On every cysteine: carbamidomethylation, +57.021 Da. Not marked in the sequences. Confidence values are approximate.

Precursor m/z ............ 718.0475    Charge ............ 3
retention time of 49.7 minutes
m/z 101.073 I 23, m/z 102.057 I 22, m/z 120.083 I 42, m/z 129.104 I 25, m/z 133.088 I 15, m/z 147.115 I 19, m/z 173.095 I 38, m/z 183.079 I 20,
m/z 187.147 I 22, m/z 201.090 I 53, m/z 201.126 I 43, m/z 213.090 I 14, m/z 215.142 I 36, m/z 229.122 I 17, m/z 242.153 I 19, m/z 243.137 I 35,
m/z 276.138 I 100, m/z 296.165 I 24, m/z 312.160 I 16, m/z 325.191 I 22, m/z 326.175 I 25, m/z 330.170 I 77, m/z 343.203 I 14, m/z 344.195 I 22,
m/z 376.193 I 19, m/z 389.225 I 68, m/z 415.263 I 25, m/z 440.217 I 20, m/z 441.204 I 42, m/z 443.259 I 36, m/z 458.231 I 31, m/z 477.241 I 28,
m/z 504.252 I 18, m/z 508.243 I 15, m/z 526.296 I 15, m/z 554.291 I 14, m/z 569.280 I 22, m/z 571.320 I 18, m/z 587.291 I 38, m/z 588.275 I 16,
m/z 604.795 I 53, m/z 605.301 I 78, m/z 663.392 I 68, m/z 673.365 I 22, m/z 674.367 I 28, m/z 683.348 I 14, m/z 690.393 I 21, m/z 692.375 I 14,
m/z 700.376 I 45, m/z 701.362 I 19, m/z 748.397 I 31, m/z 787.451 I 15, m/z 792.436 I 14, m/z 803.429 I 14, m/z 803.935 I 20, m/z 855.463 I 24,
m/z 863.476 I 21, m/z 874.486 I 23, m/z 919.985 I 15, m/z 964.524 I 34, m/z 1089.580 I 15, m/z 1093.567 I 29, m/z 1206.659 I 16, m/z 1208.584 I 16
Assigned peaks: 147.115 -> y1+, 663.392 -> y6+, 792.436 -> y7+, 863.476 -> y8+, 964.524 -> y9+, 1093.567 -> y10+, 1206.659 -> y11+, 748.397 -> y14++, 855.463 -> y16++, 919.985 -> y17++, 201.090 -> b2+, 129.104 -> y1-H2O+, 183.079 -> b2-H2O+, 296.165 -> b3-H2O+, 102.057 -> a1+, 173.095 -> a2+
Suggested sequence: EALETISTTLETAEPGAYKK
Estimated probability: 99%
Mass error: +12.1 ppm
Explained intensity: 25%
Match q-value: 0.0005
Protein's organism: Carnobacterium divergens
Stretches of unproven order: E1-A2, T5-I6, S7-T9, P15-K19
Probably co-isolated: FSLNTSIANINSR, charge 2, m/z 718.89; its peaks: 674.367 -> y6+, 787.451 -> y7+, 874.486 -> y8+, 1089.580 -> y10+

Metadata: The sample: material: bacterial cells; medium: meat simulation medium; time: exponential growth phase. Enzymatic digestion was performed using trypsin. Instrument: Q Exactive HF-X (fragmentation by HCD).